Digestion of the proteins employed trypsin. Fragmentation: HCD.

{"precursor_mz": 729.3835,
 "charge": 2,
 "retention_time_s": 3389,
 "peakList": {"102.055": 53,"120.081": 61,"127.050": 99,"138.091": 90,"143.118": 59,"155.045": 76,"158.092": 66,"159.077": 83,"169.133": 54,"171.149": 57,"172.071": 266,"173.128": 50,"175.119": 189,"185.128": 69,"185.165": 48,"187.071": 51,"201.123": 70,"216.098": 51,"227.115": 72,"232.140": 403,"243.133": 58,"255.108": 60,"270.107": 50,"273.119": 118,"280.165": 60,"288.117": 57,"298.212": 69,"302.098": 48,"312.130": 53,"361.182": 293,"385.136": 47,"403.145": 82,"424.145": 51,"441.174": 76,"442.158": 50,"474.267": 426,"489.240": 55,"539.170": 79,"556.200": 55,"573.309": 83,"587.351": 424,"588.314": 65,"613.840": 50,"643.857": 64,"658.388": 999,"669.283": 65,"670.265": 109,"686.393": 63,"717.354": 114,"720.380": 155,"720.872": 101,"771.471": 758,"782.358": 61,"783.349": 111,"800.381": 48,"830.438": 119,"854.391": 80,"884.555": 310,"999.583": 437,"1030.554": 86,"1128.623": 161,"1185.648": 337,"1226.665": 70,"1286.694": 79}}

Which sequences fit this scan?
GNTGEN(deam)LLALLEGR (prob. 99%)

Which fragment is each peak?
658.388 is y6, 771.471 is y7, 999.583 is y9, 474.267 is y4, 587.351 is y5, 232.140 is y2, 1185.648 is y11, 884.555 is y8, 361.182 is y3, 172.071 is b2, 175.119 is y1, 1128.623 is y10, 720.380 is precursor-H2O++, 273.119 is b3, 783.349 is b8-NH3, 670.265 is b7-NH3, 720.872 is precursor-NH3++, 159.077 is internal TG, 403.145 is internal TGEN(deam), 854.391 is b9-NH3, 1286.694 is y12, 155.045 is b2-NH3, 441.174 is b5-H2O, 298.212 is internal LLA, 185.128 is internal LA, 158.092 is y1-NH3, 669.283 is b7-H2O, 255.108 is b3-H2O, 243.133 is internal LE, 288.117 is internal TGE, 556.200 is b6-H2O, 102.055 is imm(E), 312.130 is b4-H2O, 216.098 is internal NT, 187.071 is internal GE, 442.158 is b5-NH3, 270.107 is internal TGE-H2O, 800.381 is b8, 302.098 is internal GEN(deam)

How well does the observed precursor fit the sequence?
Calculated m/z: 729.3834; error: +0.2 ppm.